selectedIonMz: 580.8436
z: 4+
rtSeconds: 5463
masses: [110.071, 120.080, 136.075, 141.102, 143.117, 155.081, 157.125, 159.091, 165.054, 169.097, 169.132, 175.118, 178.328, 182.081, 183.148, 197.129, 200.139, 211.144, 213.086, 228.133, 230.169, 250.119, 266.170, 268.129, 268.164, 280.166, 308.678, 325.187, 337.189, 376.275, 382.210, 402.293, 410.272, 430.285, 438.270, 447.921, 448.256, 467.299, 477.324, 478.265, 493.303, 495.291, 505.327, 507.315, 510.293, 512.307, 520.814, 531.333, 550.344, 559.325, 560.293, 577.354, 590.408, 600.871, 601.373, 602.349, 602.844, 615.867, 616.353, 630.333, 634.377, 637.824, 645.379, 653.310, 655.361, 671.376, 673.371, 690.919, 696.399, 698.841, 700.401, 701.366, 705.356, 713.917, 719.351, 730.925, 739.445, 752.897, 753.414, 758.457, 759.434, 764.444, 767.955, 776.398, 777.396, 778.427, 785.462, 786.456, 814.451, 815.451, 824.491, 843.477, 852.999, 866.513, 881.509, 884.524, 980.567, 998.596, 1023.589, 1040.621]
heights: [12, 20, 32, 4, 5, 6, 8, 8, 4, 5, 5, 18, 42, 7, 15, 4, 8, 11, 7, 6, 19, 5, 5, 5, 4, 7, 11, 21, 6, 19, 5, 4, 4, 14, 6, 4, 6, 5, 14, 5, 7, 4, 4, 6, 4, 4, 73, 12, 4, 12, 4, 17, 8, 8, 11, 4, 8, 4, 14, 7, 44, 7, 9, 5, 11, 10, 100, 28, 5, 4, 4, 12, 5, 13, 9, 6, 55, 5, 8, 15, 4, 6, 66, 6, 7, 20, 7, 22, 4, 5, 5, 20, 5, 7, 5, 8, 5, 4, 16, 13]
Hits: {"(+229.16)-K(+72.02)EGGLGPLNIPLLADVTRR": "fair"}
Measured neutral mass: 2319.345 Da
Annotation: 155.08 (int GP), 175.12 (y1), 183.15 (int PL-CO), 200.14 (int LN-CO), 211.14 (int PL), 228.13 (int LN), 230.17 (whole tag), 266.17 (y4++), 268.16 (int LGP), 280.17 (b2++), 308.68 (b3++), 325.19 (int PLN), 337.19 (b4++), 382.21 (int GPLN), 402.29 (a1), 430.29 (b1), 438.27 (int PLNI), 493.30 (y13+++), 510.29 (int PLLAD), 512.31 (y14+++), 520.81 (y9++), 531.33 (y4), 559.33 (b2), 577.35 (y10++), 616.35 (b3), 634.38 (y11++), 645.38 (a4), 655.36 (b4-H2O), 673.37 (b4), 690.92 (y12++), 730.93 (y13-NH3++), 739.45 (y13++), 758.46 (a5), 759.43 (y14-NH3++), 767.96 (y14++), 786.46 (b5), 824.49 (y15++), 843.48 (b6), 853.00 (y16++), 881.51 (y17++), 1023.59 (y9-NH3), 1040.62 (y9)

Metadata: Organism(s): Homo sapiens. Sample conditions: material: cultured cells. Protease: trypsin. The peptide ions were fragmented by HCD; the mass spectrometer was Orbitrap Fusion Lumos.